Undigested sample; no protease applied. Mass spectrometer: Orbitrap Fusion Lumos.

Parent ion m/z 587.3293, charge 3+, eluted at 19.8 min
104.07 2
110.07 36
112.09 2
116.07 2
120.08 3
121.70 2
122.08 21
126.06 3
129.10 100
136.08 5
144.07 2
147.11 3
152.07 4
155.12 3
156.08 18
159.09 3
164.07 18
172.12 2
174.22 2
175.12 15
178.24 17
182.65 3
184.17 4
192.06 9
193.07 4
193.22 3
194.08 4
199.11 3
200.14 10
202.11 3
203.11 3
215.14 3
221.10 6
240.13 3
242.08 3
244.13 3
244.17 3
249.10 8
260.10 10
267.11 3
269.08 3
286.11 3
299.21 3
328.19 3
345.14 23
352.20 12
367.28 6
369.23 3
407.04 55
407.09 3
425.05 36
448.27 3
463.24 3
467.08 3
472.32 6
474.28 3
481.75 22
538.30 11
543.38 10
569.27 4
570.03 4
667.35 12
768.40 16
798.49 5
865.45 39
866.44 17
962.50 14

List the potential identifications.
AKVKKENPPTESYLR - confident

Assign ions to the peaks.
112.09 = imm R-NH3; 136.08 = imm Y; 175.12 = y1; 200.14 = b2; 299.21 = b3; 448.27 = b8++; 481.75 = y8++; 538.30 = y4; 667.35 = y5; 768.40 = y6; 798.49 = b7; 865.45 = y7; 962.50 = y8

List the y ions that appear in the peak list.
y1, y4, y5, y6, y7 and y8.

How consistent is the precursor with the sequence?
m/z calculated: 587.3282. Resulting error: +1.8 ppm.

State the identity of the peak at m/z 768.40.
Assignment for m/z 768.40: y6, i.e. the last 6 residues (TESYLR), charge 1+.